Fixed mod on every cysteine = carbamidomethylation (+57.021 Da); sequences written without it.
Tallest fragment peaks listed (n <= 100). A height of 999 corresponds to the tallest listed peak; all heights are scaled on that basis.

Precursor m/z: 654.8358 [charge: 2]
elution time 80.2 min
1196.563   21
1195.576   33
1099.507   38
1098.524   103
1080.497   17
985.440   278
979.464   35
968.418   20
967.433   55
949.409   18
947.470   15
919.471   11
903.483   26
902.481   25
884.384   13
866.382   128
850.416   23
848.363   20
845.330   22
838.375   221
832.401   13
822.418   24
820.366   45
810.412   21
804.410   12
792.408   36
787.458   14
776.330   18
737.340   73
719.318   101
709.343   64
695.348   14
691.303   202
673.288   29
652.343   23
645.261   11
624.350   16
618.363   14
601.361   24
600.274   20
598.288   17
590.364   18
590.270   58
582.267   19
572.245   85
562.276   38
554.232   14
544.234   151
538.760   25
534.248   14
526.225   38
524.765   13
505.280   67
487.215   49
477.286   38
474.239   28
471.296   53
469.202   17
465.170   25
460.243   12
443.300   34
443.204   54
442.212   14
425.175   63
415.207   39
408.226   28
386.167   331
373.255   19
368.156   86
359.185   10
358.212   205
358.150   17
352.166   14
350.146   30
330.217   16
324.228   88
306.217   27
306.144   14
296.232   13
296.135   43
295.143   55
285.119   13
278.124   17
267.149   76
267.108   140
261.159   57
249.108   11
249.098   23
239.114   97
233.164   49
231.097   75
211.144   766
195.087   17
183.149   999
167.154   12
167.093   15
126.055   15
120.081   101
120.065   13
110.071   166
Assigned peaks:
110.071 imm. H
120.065 y1
120.081 imm. F
183.149 a2
211.144 b2
231.097 y2-H2O
233.164 IF-CO internal
239.114 TH internal
249.098 HE-H2O internal
249.108 y2
261.159 IF internal
267.108 HE internal
267.149 FF-CO internal
278.124 GTH-H2O internal
295.143 FF internal
296.135 GTH internal
296.232 a3
306.144 FGT internal
306.217 b3-H2O
324.228 b3
352.166 FFG internal
358.212 PIF internal
368.156 y3-H2O
386.167 y3
408.226 IFF internal
425.175 GTHE internal
442.212 FFF internal
443.204 FGTH internal
443.300 a4
469.202 y4-H2O
471.296 b4
487.215 y4
505.280 PIFF internal
526.225 y5-H2O
544.234 y5
598.288 y10 2+
618.363 b5
673.288 y6-H2O
691.303 y6
820.366 y7-H2O
838.375 y7
967.433 y8-H2O
985.440 y8
1098.524 y9
1195.576 y10
Peptide: LPIFFFGTHET
ID confidence: 99%
Mass error: +1.5 ppm; Explained intensity: 77%; Bond coverage: 10 of 10; Protein: PC4 and SFRS1-interacting protein (PSIP1, O75475); Protein positions: 40-50

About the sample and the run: The biological material was derived from Homo sapiens. Peptides were fragmented with HCD.